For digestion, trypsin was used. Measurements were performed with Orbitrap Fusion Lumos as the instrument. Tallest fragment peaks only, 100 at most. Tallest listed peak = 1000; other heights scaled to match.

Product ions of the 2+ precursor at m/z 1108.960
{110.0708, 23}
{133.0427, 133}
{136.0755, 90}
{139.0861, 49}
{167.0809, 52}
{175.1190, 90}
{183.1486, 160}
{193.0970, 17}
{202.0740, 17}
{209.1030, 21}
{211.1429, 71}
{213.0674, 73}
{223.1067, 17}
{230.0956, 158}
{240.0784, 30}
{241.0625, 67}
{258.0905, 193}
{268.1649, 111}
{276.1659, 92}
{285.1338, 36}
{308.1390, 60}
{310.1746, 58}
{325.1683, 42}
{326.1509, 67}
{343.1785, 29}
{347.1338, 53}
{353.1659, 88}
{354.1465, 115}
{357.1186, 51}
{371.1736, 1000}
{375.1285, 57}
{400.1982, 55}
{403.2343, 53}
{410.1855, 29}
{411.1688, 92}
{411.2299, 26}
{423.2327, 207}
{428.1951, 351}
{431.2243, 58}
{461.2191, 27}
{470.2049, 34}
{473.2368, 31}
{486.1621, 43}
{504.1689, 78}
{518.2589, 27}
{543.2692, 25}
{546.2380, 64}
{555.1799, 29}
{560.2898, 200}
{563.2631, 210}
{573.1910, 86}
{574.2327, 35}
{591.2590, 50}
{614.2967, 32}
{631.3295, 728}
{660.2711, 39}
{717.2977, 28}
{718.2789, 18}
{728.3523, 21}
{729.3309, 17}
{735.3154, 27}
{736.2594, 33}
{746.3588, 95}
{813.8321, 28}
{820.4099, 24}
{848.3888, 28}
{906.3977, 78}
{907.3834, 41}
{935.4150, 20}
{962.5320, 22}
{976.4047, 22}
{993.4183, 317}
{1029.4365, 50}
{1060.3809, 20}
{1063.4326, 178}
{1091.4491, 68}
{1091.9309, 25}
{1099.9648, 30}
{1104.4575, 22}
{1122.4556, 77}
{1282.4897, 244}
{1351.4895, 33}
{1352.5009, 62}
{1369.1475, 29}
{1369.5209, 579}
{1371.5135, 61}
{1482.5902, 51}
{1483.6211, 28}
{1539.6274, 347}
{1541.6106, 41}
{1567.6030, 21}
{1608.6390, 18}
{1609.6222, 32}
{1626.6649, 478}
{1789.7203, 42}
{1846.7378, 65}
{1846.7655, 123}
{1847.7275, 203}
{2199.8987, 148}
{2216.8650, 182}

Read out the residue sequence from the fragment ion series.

Precursor m/z 1108.960, charge 2+, neutral mass 2215.905 Da.

Reading the y ions from the C-terminus, with water plus a proton (19.018) as the start:
y1 175.1190: +156.1012 = R
y2 276.1659: +101.0469 = T
y3 423.2327: +147.0668 = F
y4 560.2898: +137.0571 = H
y5 631.3295: +71.0397 = A
y6 746.3588: +115.0293 = D
y7 906.3977: +160.0389 = C(+57.02)
y8 993.4183: +87.0206 = S
y9 1122.4556: +129.0373 = E
y10 1282.4897: +160.0341 = C(+57.02)
y11 1369.5209: +87.0312 = S
y12 1482.5902: +113.0693 = L/I
y13 1539.6274: +57.0372 = G
y14 1626.6649: +87.0375 = S
y15 1789.7203: +163.0554 = Y
y16 1846.7378: +57.0175 = G
Beyond the last y ion, up to the whole peptide (MH+): 370.17 = unidentified residues

b series, reading in from the N-terminus, initial value a proton (1.007):
b2 258.0905: +257.0832 = a gap, perhaps C(+57.02) + P, or E + Q
b3 371.1736: +113.0831 = L/I
b4 428.1951: +57.0215 = G
b5 591.2590: +163.0639 = Y
b7 735.3154: +144.0564 = a gap, perhaps G + S
b8 848.3888: +113.0734 = L/I
b9 935.4150: +87.0262 = S

Together the steps give [257.0832]LGYSGLSC[Carbamidomethyl]ESC[Carbamidomethyl]DAHFTR, with each open stretch written as its mass. Read L as L or I.

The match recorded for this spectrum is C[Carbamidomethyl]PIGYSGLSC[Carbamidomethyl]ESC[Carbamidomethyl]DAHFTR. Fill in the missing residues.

The gap of 257.0832 is C[Carbamidomethyl]P, calculated 257.083.
Total: 2215.909 Da calculated, 2215.905 Da from the precursor.

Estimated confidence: secure
What each peak is:
m/z 175.1190: y1 +R
m/z 276.1659: y2 +T
m/z 423.2327: y3 +F
m/z 560.2898: y4 +H
m/z 631.3295: y5 +A
m/z 746.3588: y6 +D
m/z 906.3977: y7 +C[Carbamidomethyl]
m/z 993.4183: y8 +S
m/z 1122.4556: y9 +E
m/z 1282.4897: y10 +C[Carbamidomethyl]
m/z 1369.5209: y11 +S
m/z 1482.5902: y12 +L
m/z 1539.6274: y13 +G
m/z 1626.6649: y14 +S
m/z 813.8321: y14(2+)
m/z 1789.7203: y15 +Y
m/z 1846.7378: y16 +G
m/z 258.0905: b2 +C[Carbamidomethyl]P
m/z 371.1736: b3 +I
m/z 428.1951: b4 +G
m/z 591.2590: b5 +Y
m/z 735.3154: b7 +SG
m/z 848.3888: b8 +L
m/z 935.4150: b9 +S
m/z 543.2692: y4-NH3
m/z 614.2967: y5-NH3
m/z 728.3523: y6-H2O
m/z 729.3309: y6-NH3
m/z 976.4047: y8-NH3
m/z 1104.4575: y9-H2O
m/z 1352.5009: y11-NH3
m/z 1608.6390: y14-H2O
m/z 1609.6222: y14-NH3
m/z 240.0784: b2-H2O
m/z 353.1659: b3-H2O
m/z 410.1855: b4-H2O
m/z 660.2711: b6-H2O
m/z 717.2977: b7-H2O
m/z 133.0427: a1
m/z 230.0956: a2
m/z 343.1785: a3
m/z 400.1982: a4
m/z 563.2631: a5
m/z 1099.9648: precursor-H2O(2+)
m/z 183.1486: internal PI-CO
m/z 209.1030: internal AH
m/z 211.1429: internal PI
m/z 268.1649: internal PIG
m/z 285.1338: internal HF
m/z 431.2243: internal PIGY
m/z 518.2589: internal PIGYS
m/z 110.0708: H immonium
m/z 136.0755: Y immonium